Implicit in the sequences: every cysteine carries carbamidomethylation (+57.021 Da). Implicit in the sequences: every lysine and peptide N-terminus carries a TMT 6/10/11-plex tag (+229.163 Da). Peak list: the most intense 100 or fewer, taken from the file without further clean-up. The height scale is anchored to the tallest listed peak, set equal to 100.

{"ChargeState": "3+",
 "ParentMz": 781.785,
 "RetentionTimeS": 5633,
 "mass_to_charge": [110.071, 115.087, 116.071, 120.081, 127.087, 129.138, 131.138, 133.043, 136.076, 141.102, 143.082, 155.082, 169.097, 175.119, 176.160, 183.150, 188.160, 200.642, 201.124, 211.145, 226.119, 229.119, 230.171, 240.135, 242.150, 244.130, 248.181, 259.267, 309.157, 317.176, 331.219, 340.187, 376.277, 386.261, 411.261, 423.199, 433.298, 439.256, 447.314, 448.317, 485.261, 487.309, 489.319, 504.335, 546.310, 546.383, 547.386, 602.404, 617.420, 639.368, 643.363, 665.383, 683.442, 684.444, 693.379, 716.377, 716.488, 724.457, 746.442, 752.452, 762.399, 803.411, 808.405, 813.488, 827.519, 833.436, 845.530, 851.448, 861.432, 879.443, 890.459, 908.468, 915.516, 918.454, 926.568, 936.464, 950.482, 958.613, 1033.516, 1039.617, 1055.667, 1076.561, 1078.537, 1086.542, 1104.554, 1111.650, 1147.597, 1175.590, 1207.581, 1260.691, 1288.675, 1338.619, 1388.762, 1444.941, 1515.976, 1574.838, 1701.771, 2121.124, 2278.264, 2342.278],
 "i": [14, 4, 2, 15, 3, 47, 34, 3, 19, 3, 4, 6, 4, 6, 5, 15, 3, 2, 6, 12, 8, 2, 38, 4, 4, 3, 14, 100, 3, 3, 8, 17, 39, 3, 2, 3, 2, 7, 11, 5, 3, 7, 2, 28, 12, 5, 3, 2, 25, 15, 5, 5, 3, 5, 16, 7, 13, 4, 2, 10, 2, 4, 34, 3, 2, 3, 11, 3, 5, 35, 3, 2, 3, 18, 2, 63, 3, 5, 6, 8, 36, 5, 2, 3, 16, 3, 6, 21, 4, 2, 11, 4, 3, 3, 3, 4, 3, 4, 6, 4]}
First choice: TTNFN[Deamidated]AGPAALPLEVLQK [high]
PTMs: deamidation on N5 | Molecular formula: C101[13C]8H177N23[15N]2O31 | Calculated monoisotopic mass: 2342.3251 Da | Explained intensity: 66% | Cleavages seen: 16 of 17 | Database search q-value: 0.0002 | Source protein: Phosphoserine aminotransferase (serC, P80862) | Location: 4-21 | Precursor neutral mass: 2342.333 Da
Peaks accounted for:
376.28: y1
504.34: y2
617.42: y3
716.49: y4
845.53: y5
958.61: y6
1055.67: y7
331.22: b1
546.31: b3
693.38: b4
808.41: b5
879.44: b6
936.46: b7
1033.52: b8
1104.55: b9
1175.59: b10
1288.68: b11
487.31: y2-NH3
827.52: y5-H2O
861.43: b6-H2O
918.45: b7-H2O
1086.54: b9-H2O
665.38: a4
851.45: a6
908.47: a7
1076.56: a9
1147.60: a10
115.09: internal-AA-CO
127.09: internal-GP-CO
141.10: internal-PA-CO
143.08: internal-AA
155.08: internal-GP
169.10: internal-PA
183.15: internal-LP-CO
201.12: internal-EV-CO
211.15: internal-LP
226.12: internal-AGP
229.12: internal-EV
240.14: internal-PAA
242.15: internal-LQ
340.19: internal-PLE
439.26: internal-PLEV
120.08: F immonium
230.17: cleaved tag
129.14: reporter ion
131.14: reporter ion

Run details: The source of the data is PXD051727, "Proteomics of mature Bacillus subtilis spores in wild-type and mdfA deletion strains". Derived from Bacillus subtilis PY79. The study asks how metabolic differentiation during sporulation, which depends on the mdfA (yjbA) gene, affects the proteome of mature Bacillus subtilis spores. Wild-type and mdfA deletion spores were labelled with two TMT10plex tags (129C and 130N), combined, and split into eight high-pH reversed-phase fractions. Conditions of this sample: strain: PY79; material: mature spores; extract: high pH reversed-phase peptide fraction; fraction: 5. Protease for the digest: trypsin. MS used: Orbitrap Fusion.